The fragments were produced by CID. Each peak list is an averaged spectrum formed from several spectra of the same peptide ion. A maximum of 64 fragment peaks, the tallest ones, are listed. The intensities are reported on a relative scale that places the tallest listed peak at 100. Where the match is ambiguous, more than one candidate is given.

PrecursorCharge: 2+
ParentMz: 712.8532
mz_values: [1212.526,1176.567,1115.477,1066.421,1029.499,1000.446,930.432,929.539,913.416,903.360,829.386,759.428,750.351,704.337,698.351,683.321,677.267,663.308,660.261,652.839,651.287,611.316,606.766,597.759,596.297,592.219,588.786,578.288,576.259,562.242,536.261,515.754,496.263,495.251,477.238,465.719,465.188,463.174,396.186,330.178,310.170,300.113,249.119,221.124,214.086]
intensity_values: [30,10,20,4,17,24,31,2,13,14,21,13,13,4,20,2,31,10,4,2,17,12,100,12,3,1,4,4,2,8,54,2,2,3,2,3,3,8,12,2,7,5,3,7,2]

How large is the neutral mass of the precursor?
Subtract 1.00728 from the m/z and multiply the result by 2: 1423.692 Da.

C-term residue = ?
Arginine, R.

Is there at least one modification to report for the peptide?
None to report.

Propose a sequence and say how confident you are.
{"TFFVTMSPTHTR": "near certain"}

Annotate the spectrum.
a2 (221.12); b2 (249.12); b3 (396.19); y8++ (465.72); b4-H2O (477.24); b4 (495.25); y4-H2O (496.26); b5-H2O (578.29); y10++ (588.79); b5 (596.30); y5 (611.32); y6 (698.35); y7 (829.39); y8 (930.43); y9 (1029.50); y10 (1176.57)

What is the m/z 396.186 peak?
The peak at m/z 396.186 is assigned to b3, which represents the first 3 residues (TFF), charge 1+.

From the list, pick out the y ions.
y5, y6, y7, y8, y9 and y10.

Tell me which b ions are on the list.
b2, b3, b4 and b5.